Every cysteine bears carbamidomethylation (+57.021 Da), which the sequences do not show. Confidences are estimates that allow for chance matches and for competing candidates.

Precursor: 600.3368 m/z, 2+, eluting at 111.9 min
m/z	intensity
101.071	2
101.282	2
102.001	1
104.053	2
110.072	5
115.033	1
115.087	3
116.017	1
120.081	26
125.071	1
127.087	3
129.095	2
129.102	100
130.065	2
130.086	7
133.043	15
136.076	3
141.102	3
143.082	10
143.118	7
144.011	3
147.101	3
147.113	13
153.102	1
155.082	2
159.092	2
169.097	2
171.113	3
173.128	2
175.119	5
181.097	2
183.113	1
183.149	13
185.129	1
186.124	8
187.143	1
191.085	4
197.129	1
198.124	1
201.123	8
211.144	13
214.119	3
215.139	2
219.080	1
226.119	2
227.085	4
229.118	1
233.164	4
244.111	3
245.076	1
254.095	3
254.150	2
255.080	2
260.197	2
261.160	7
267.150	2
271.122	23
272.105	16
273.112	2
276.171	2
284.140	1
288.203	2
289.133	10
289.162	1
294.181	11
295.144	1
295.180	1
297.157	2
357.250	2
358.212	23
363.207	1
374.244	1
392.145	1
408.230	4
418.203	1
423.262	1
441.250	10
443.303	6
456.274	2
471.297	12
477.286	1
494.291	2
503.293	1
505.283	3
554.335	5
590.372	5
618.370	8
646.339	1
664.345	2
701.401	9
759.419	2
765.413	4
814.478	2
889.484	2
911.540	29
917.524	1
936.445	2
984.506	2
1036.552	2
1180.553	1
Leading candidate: CKPIFLFFK
ID confidence: 99%
Modifications: only the fixed ones
Calculated monoisotopic mass: 1198.6573 Da
Cleavages seen: 6 of 8
Order not fixed by the main ion series: C1-K2, P3-I4
Annotation:
147.113  y1+
294.181  y2+
441.250  y3+
554.335  y4+
701.401  y5+
911.540  y7+
456.274  y7++
289.133  b2+
646.339  b5+
759.419  b6+
129.102  y1-H2O+
130.086  y1-NH3+
276.171  y2-H2O+
271.122  b2-H2O+
272.105  b2-NH3+
133.043  a1+
358.212  PIF internal
374.244  IFL internal
408.230  FLF internal
471.297  PIFL internal
120.081  imm F

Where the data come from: Sample organism: Chlamydomonas reinhardtii. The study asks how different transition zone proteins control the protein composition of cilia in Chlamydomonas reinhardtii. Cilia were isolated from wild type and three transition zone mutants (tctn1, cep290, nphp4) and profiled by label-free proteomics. Conditions of this sample: strain: 21gr (CC-1690, mt+); genotype: wild type; material: cilia. Digest: trypsin. Precursors were fragmented using HCD; instrument: Q Exactive HF.